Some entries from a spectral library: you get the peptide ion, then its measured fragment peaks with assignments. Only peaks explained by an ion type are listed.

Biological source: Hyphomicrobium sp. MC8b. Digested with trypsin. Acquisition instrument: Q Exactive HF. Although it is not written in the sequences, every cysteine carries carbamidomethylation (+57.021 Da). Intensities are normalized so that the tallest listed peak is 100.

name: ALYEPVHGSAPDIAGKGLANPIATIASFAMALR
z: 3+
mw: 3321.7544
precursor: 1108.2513
moz: [1716.933,1546.844,1475.805,1458.763,1421.705,1361.761,1350.665,1344.711,1343.743,1264.698,1237.581,1151.620,1080.584,1025.507,1007.495,979.534,954.467,866.453,823.897,823.416,810.411,795.419,711.361,708.380,549.277,490.277,397.207,348.191,326.171,325.186,308.159,293.113,288.201]
rel: [9,26,40,4,19,100,20,4,3,14,29,47,34,25,8,24,9,35,3,6,8,19,3,9,3,7,3,3,3,3,3,3,3]
assignment: ["y17","y15","y14","y14-NH3","b14","y13","b13","y13-NH3","y13-H2O","y12","b12","y11","y10","b10","b10-H2O","y9","b9","y8","b17-NH3++","b17-H2O++","b7","y7","b14++","y6","internal PVHGSA","y4","internal APDI","b3","internal EPV","internal NPI","internal EPV-H2O","internal YE","y2"]
Confidence: 90%

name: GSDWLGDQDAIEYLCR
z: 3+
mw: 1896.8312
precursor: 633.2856
moz: [1339.582,1039.481,924.463,853.423,740.339,722.324,611.297,594.268,559.250,531.251,448.233,446.166,431.207,418.174,416.140,359.121,335.149,318.122,315.129,302.115,274.120,244.094,243.133,242.078,215.139,187.070,185.128,175.119,173.056,159.092,159.078,158.092,157.134,145.061,136.076]
rel: [13,7,21,44,100,15,80,6,5,7,34,7,6,11,6,5,26,28,6,7,6,24,12,17,8,5,16,43,5,63,5,5,14,6,33]
assignment: ["y11","y8","y7","y6","y5","y5-H2O","y4","y4-NH3","b5","a5","y3","b4","y3-NH3","a4","internal GDQD","internal DQD","y2","y2-NH3","internal QDA","internal DW","internal LC","internal DQ","internal IE","b3-H2O","internal IE-CO","internal DA","internal AI","y1","internal GD","W immonium","internal DA-CO","y1-NH3","internal AI-CO","b2","Y immonium"]
Confidence: 99%

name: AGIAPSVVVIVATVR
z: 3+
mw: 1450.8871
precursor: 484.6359
moz: [1042.655,955.628,856.560,757.492,695.406,658.423,596.341,578.330,545.339,528.317,482.293,446.271,429.244,428.259,385.241,383.226,375.233,313.186,312.228,285.192,284.160,274.187,266.149,257.161,256.129,242.149,238.119,213.159,201.122,199.144,187.108,185.164,185.092,175.119,173.128,171.149,171.112,169.097,167.082,159.113,158.092,157.097,143.117,141.102,129.066]
rel: [11,5,34,61,9,93,11,12,100,4,5,81,10,11,4,24,28,15,4,5,31,12,36,13,5,33,9,17,8,9,4,27,20,53,13,9,12,9,20,4,10,9,11,5,4]
assignment: ["y10","y9","y8","y7","b8","y6","b7","b7-H2O","y5","y5-NH3","internal PSVVV","y4","y4-NH3","y4-H2O","internal SVVV","internal PSVV","y3","b4","internal VVI","a4","internal PSV","y2","internal PSV-H2O","y2-NH3","internal APS","b3","internal APS-H2O","internal VI","internal TV","internal VV","internal SV","internal VI-CO","internal PS","y1","internal TV-CO","internal VV-CO","internal GI","internal AP","internal PS-H2O","internal SV-CO","y1-NH3","internal PS-CO","internal GI-CO","internal AP-CO","b2"]
Confidence: 99%

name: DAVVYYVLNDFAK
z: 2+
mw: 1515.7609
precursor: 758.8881
moz: [1231.634,1132.568,969.504,806.442,707.372,594.288,577.262,480.244,462.238,448.179,442.228,426.203,385.207,377.144,365.219,343.160,327.133,299.139,286.139,263.139,258.145,235.144,218.150,213.159,201.124,187.071,185.165,171.112,159.076,147.113,143.118,136.076,130.086,129.102,120.081]
rel: [11,27,27,26,32,25,3,15,5,6,7,20,17,11,16,14,19,13,100,19,21,19,11,7,3,89,5,8,29,16,7,40,8,23,22]
assignment: ["y10","y9","y8","y7","y6","y5","y5-NH3","y4","y4-H2O","internal NDFA","internal VLND","internal VYY","b4","internal NDF","y3","internal LND","internal YY","internal YY-CO","b3","internal VY","a3","internal VY-CO","y2","internal VL","y2-NH3","b2","internal VL-CO","internal AV","a2","y1","internal AV-CO","Y immonium","y1-NH3","y1-H2O","F immonium"]
Confidence: 99%

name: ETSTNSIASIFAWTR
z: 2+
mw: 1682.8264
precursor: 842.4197
moz: [1453.732,1366.710,1265.666,1248.639,1151.620,1064.588,951.505,880.466,680.353,602.237,533.285,462.245,445.222,303.131,300.118,285.119,276.167,259.140,231.097,216.097,213.087,203.102,202.082,201.123,189.087,175.119,173.128,171.077,161.093,159.092,158.093,120.081]
rel: [6,8,21,6,31,33,100,44,27,9,16,12,5,7,8,6,12,7,7,6,9,6,5,7,6,24,6,8,5,5,3,10]
assignment: ["y13","y12","y11","y11-NH3","y10","y9","y8","y7","y5","b6-H2O","y4","y3","y3-NH3","internal STN","b3-H2O","internal STN-H2O","y2","y2-NH3","b2","internal TN","b2-H2O","a2","internal NS","internal SI","internal TS","y1","internal SI-CO","internal TS-H2O","internal TS-CO","W immonium","y1-NH3","F immonium"]
Confidence: 99%

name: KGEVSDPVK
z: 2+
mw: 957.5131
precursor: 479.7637
moz: [830.425,616.294,599.265,598.281,545.296,343.234,315.165,298.137,286.138,246.182,228.171,197.129,187.071,169.133,169.099,147.113,130.086,129.102,101.108,84.081,72.081,70.066]
rel: [6,29,6,5,3,35,3,2,2,7,2,10,2,23,2,39,29,43,3,100,16,29]
assignment: ["y8","b6","b6-NH3","b6-H2O","y5","y3","b3","b3-NH3","internal GEV","y2","y2-H2O","internal PV","internal GE","internal PV-CO","b2-NH3","y1","y1-NH3","y1-H2O","a1","K-NH3 immonium","V immonium","P immonium"]
Confidence: 99%